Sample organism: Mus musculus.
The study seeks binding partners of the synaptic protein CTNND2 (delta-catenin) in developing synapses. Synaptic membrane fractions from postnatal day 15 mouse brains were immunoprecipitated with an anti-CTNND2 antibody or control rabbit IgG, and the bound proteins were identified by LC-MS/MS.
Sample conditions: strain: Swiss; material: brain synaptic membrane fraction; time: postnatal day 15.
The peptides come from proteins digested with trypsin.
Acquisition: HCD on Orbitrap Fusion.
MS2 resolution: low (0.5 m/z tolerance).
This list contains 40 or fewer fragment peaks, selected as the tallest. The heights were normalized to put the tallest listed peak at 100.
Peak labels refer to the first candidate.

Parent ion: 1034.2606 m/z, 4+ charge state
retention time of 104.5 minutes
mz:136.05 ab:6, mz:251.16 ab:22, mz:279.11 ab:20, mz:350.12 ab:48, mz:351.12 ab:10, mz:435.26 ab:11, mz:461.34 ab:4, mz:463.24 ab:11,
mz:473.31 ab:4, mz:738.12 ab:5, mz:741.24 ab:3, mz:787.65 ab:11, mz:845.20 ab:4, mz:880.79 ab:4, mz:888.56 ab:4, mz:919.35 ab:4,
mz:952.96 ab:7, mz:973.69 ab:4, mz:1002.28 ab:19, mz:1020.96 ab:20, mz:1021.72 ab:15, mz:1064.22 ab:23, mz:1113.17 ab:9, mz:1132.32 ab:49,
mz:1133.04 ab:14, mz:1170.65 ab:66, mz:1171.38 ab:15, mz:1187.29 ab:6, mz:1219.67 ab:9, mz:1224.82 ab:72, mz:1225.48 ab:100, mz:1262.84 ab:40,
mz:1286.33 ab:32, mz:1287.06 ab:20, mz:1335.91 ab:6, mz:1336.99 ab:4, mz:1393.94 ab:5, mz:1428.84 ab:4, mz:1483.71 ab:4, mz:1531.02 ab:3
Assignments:
461.34  y4
888.56  y9
738.12  y15 2+
787.65  y16 2+ +V
845.20  y17 2+ +D
880.79  y18 2+ +A
973.69  y19 2+ +W
1002.28  y20 2+ +G
1187.29  y23 2+ +KEI
1428.84  y28 2+
952.96  y28 3+
1020.96  y30 3+ +GF
1064.22  y31 3+ +E
1113.17  y32 3+ +F
1132.32  y33 3+ +G
1170.65  y34 3+ +D
1224.82  y35 3+ +Y
1286.33  y37 3+ +AI
279.11  b2 +MF
350.12  b3 +A
463.24  b4 +I
741.24  b6 +YD
473.31  b8 2+ +GF
251.16  a2
435.26  a4
136.05  imm(Y)
351.12  b3 isotope
Proposed sequence: MFAIYDGFEGFANGQIKEIGWADVGGWTGQGGSILGTKR
Reliability: 99%
Also possible: none found
Modified residues: none; Chemical formula: C188H277N49O55S; Calculated monoisotopic mass: 4133.0105 Da; Precursor error: +0.7 ppm; Matched intensity: 67%; Cleavages seen: 18 of 38; Source protein: ATP-dependent 6-phosphofructokinase, platelet type (Pfkp, Q9WUA3); Protein positions: 442-480; Protein's organism: Mus musculus